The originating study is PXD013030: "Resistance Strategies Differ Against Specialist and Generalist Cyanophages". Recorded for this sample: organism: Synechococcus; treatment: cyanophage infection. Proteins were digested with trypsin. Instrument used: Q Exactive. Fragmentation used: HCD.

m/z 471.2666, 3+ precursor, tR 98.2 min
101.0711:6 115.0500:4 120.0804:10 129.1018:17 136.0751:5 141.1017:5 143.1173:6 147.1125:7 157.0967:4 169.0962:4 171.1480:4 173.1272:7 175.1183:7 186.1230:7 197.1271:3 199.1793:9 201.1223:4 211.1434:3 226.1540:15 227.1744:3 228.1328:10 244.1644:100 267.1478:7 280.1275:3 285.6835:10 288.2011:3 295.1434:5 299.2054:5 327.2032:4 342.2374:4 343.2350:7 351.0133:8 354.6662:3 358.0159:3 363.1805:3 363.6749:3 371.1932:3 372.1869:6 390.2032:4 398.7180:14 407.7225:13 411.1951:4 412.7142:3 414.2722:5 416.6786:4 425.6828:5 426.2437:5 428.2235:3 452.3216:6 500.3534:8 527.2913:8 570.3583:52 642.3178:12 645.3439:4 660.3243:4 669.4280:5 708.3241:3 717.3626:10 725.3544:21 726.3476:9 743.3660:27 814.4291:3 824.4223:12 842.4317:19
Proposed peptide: [+57.0215]-GGQKVDTVVGAVPK, 0.40 / GGQK[+57.0215]VDTVVGAVPK, 0.35
The peaks do not settle the modification site.
Observed mass: 1410.778 Da
Fragment matches (best match): 244.1644: y2, 570.3583: y6, 743.3660: b7, 725.3544: b7-H2O, 842.4317: b8, 129.1018: y1-H2O, 226.1540: y2-H2O, 642.3178: b6, 824.4223: b8-H2O, 228.1328: int(VGA), 285.6835: y6^2, 726.3476: b7-NH3, 527.2913: b5, 147.1125: y1, 343.2350: y3, 173.1272: int(TV-CO), 372.1869: b7^2, 101.0711: Imm-Q, 414.2722: y4, 669.4280: y7, 327.2032: int(VVGA), 201.1223: int(TV), 411.1951: b4-NH3, 157.0967: int(VG), 115.0500: b1, 428.2235: b4, 412.7142: b8-H2O^2, 363.6749: b7-NH3^2, 363.1805: b7-H2O^2, 197.1271: int(VP)